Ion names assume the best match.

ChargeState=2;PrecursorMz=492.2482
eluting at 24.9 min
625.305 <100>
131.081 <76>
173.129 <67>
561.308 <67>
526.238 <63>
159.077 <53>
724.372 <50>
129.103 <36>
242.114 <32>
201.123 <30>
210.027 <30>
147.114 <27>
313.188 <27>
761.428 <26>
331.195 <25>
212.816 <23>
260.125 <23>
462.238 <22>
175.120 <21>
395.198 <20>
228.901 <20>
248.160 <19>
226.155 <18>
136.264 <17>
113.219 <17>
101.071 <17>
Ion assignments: y1-H2O at 129.103, a2 at 131.081, y1 at 147.114, b2 at 159.077, internal TV-CO at 173.129, internal TV at 201.123, b3-H2O at 242.114, y2 at 248.160, b3 at 260.125, y3 at 395.198, y4-CH4SO at 462.238, y4 at 526.238, y5-CH4SO at 561.308, y5 at 625.305, y6 at 724.372, y7-CH4SO at 761.428
Plausible peptides:
* SATVVMM[Oxidation]TK [highly likely]
Cleavages seen: 7 of 8
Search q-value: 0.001
Stretches of unproven order: S1-A2

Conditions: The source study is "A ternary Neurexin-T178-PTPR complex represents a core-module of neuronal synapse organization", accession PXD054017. Species in the dataset: Mus musculus and Rattus norvegicus. The sample: genotype: T178B knockdown (shRNA); treatment: affinity purification with anti-PTPRS; method: Q Exactive HF-X, HCD top25. Digestion protease: trypsin.